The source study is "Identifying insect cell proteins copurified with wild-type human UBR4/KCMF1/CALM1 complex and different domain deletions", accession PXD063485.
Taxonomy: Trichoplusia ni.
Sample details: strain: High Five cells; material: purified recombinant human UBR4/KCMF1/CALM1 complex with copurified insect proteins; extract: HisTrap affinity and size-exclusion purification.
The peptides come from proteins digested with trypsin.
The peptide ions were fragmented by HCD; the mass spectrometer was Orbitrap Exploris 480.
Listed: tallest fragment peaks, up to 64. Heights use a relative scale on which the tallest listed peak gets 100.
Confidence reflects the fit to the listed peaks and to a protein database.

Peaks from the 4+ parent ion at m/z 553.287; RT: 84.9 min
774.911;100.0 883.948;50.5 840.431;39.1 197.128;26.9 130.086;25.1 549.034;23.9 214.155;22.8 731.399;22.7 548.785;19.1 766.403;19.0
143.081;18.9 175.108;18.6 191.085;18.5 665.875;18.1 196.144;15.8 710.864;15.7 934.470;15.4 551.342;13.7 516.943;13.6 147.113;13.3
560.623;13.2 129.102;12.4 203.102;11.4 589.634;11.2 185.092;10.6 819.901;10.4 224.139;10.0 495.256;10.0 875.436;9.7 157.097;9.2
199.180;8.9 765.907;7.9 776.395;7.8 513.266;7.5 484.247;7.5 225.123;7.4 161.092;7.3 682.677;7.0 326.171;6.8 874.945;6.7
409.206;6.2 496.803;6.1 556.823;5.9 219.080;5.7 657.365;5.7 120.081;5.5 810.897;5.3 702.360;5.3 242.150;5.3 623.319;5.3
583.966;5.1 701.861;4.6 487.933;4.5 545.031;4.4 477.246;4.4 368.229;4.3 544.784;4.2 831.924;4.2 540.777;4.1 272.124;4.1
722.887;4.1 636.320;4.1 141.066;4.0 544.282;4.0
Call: QLTTSMSMNDVTRRLLSEK
Estimated confidence: 0.99
Intensity explained: 72%
Cleavages seen: 9 of 18
Source protein: RB1-inducible coiled-coil protein 1 isoform X1 (LOC113501058, A0A7E5WB03)
Protein positions: 955-973
Measured neutral mass: 2209.119 Da
Annotated peaks:
y1-H2O 129.102
y1-NH3 130.086
y1 147.113
TT-CO internal 175.108
TT-H2O internal 185.092
SM-CO internal 191.085
TT internal 203.102
a2 214.155
SM internal 219.080
b2-H2O 224.139
b2-NH3 225.123
b2 242.150
b3-NH3 326.171
y12 3+ 487.933
b5-H2O 513.266
y13 3+ 516.943
precursor-H2O 4+ 548.785
precursor-NH3 4+ 549.034
y9 2+ 551.342
y14 3+ 560.623
y15 3+ 589.634
y16 3+ 623.319
y11-NH3 2+ 657.365
y11 2+ 665.875
y12-NH3 2+ 722.887
y12 2+ 731.399
y13-H2O 2+ 765.907
y13-NH3 2+ 766.403
y13 2+ 774.911
y14-NH3 2+ 831.924
y14 2+ 840.431
y15-H2O 2+ 874.945
y15-NH3 2+ 875.436
y15 2+ 883.948
y16 2+ 934.470